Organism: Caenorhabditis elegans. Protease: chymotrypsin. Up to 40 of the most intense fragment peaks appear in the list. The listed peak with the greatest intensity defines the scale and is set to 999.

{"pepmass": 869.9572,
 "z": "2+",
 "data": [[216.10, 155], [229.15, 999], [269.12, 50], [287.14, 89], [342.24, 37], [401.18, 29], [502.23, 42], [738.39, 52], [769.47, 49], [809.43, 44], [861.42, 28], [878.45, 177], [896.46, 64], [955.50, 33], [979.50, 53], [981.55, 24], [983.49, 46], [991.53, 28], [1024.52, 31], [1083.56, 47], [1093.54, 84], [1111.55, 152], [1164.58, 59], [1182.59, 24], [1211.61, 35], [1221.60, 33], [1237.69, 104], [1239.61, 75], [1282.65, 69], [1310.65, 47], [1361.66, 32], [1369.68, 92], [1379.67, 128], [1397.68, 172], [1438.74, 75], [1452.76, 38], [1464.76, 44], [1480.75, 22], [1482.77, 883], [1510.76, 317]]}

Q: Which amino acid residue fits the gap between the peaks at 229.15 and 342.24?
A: Peak-to-peak difference 113.09; matches leucine or isoleucine (L/I), residue mass 113.08.

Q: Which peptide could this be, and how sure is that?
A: TNANTPDRLQQASLPL 0.99

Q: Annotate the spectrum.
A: 229.15: y2, 342.24: y3, 1237.69: y11, 216.10: b2, 287.14: b3, 401.18: b4, 502.23: b5, 983.49: b9, 1111.55: b10, 1239.61: b11, 1310.65: b12, 1397.68: b13, 1510.76: b14, 269.12: b3-H2O, 1093.54: b10-H2O, 1221.60: b11-H2O, 1379.67: b13-H2O, 955.50: a9, 1083.56: a10, 1211.61: a11, 1282.65: a12, 1369.68: a13, 1482.77: a14, 738.39: int. PDRLQQ

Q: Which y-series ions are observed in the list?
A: y2, y3 and y11.

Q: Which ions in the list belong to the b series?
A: b2, b3, b4, b5, b9, b10, b11, b12, b13 and b14.